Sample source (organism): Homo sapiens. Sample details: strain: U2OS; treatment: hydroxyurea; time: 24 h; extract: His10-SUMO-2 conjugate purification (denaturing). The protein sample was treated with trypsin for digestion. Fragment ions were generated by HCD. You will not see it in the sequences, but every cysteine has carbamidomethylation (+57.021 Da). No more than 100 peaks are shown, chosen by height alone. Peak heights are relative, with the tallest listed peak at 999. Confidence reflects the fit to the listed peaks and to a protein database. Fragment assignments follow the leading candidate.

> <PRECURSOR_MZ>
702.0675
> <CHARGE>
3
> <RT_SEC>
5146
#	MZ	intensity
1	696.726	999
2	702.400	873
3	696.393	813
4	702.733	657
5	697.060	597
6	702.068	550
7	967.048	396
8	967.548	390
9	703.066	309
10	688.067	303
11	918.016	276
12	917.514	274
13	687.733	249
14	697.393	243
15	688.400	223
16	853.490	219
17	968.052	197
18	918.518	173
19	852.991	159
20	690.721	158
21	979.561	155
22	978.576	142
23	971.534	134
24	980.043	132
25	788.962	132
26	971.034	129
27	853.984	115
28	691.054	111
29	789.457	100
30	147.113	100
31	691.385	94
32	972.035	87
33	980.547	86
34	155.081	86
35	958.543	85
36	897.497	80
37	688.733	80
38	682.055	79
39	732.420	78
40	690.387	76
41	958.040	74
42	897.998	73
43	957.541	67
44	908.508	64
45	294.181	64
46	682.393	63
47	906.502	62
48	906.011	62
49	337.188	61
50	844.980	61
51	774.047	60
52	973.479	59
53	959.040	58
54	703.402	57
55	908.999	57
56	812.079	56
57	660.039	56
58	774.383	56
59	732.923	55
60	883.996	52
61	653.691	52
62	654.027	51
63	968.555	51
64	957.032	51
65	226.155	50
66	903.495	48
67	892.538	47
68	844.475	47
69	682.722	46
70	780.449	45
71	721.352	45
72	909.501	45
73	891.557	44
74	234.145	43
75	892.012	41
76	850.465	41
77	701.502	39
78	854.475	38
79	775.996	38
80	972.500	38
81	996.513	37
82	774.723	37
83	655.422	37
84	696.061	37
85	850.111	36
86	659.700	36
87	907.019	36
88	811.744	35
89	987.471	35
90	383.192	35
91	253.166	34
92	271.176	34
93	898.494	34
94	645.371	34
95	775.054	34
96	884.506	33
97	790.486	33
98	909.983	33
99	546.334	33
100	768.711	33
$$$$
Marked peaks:
m/z 147.113: y1 +K
m/z 294.181: y2 +F
m/z 978.576: y8
m/z 546.334: y9++ +L
m/z 732.420: y12++ +SRE
m/z 788.962: y13++ +L
m/z 852.991: y14++ +Q
m/z 917.514: y15++ +E
m/z 967.048: y16++ +V
m/z 271.176: b2 +(carb)-KV
m/z 906.011: b15++
m/z 780.449: y13-NH3++
m/z 844.475: y14-NH3++
m/z 908.508: y15-H2O++
m/z 253.166: b2-H2O
m/z 383.192: b3-NH3
m/z 996.513: b8-NH3
m/z 897.497: b15-NH3++
m/z 971.034: b16-NH3++
m/z 696.061: precursor-H2O+++
m/z 696.393: precursor-NH3+++
m/z 702.068: precursor+++
m/z 696.726: precursor-NH3+++ isotope
m/z 697.060: precursor-NH3+++ 2nd isotope
m/z 697.393: precursor-NH3+++ 3rd isotope
m/z 702.400: precursor+++ isotope
m/z 702.733: precursor+++ 2nd isotope
m/z 703.066: precursor+++ 3rd isotope
m/z 732.923: y12++ isotope
m/z 789.457: y13++ isotope
m/z 844.980: y14-NH3++ isotope
m/z 853.490: y14++ isotope
m/z 853.984: y14++ 2nd isotope
m/z 897.998: b15-NH3++ isotope
m/z 898.494: b15-NH3++ 2nd isotope
m/z 918.016: y15++ isotope
m/z 918.518: y15++ 2nd isotope
m/z 967.548: y16++ isotope
m/z 968.052: y16++ 2nd isotope
m/z 968.555: y16++ 3rd isotope
m/z 971.534: b16-NH3++ isotope
m/z 972.035: b16-NH3++ 2nd isotope
Peptide call: (carb)-KVEQLSRELSTLRNLFK (firm, 99%)
Modifications: carbamylation on the N-terminus
Formula: C92H158N28O28
Error: +0.3 ppm
Explained intensity: 69%
Protein's organism: Homo sapiens
Precursor neutral mass: 2103.181 Da
Order taken from the database: S6-E8, S10-L15